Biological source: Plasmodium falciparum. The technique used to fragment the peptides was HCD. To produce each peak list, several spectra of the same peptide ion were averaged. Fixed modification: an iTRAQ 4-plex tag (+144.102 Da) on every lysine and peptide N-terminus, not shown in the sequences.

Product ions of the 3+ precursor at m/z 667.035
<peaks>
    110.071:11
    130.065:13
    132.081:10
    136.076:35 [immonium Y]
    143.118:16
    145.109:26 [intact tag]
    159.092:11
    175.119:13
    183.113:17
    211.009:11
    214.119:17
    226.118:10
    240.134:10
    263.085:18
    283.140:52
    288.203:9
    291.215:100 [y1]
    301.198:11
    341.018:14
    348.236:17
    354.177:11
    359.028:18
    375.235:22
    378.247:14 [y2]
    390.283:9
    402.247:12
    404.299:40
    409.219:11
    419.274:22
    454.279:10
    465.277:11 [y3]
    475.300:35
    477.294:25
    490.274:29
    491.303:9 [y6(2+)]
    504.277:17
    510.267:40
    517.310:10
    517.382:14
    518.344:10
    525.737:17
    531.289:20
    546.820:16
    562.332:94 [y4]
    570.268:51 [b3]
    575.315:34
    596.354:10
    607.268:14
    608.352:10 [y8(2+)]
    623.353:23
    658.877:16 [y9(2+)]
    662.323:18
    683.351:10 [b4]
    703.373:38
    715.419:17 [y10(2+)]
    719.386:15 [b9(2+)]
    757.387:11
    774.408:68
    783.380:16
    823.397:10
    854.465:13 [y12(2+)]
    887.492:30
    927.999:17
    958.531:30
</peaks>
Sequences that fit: {"FYDITSFFKPSSK": "very strong, 99%"}
Chemical formula: C88[13C]9H143N18[15N]3O24 | Theoretical neutral mass: 1998.0828 Da | Matched intensity: 30%